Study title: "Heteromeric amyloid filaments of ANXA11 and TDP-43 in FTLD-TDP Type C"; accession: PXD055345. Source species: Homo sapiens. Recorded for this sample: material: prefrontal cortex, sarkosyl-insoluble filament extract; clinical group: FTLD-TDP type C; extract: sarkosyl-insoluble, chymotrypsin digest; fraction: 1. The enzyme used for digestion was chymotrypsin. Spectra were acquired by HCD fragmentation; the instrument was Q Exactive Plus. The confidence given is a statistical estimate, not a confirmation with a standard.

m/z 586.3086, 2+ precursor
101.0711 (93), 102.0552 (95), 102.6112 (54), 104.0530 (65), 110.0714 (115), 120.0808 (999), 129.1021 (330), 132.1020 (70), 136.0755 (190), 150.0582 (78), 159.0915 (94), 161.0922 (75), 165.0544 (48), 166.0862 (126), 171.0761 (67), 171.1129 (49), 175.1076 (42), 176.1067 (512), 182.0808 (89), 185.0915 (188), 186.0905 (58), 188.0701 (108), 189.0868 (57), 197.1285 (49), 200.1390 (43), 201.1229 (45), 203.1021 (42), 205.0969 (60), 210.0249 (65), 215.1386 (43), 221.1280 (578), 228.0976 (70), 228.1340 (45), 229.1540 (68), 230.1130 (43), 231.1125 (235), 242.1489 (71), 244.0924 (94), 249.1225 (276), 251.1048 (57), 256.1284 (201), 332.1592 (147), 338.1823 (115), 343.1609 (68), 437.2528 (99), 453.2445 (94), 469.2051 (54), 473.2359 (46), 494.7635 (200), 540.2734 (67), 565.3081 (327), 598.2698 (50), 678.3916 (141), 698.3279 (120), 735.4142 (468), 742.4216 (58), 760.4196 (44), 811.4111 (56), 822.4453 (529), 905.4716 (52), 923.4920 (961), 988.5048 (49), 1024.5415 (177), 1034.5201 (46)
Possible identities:
1. FTTSGIQVRY | 99%
Calculated monoisotopic mass: 1170.6033 Da
Precursor error: -0.6 ppm
Intensity explained: 64%
Bonds covered: 9 of 9
Taxon: Homo sapiens
Order not shown by the fragments: none
Ions assigned: imm. Q 101.0711, imm. F 120.0808, imm. Y 136.0755, internal-TS-CO 161.0922, internal-TS-H2O 171.0761, internal-GI 171.1129, internal-TT-CO 175.1076, y1 182.0808, internal-TT-H2O 185.0915, internal-TS 189.0868, internal-QV-CO 200.1390, internal-TT 203.1021, a2 221.1280, internal-QV 228.1340, b2-H2O 231.1125, internal-IQ 242.1489, b2 249.1225, b3-H2O 332.1592, y2 338.1823, y3 437.2528, y8-H2O^2 453.2445, y4 565.3081, y5 678.3916, y6 735.4142, y7 822.4453, y8 923.4920, y9 1024.5415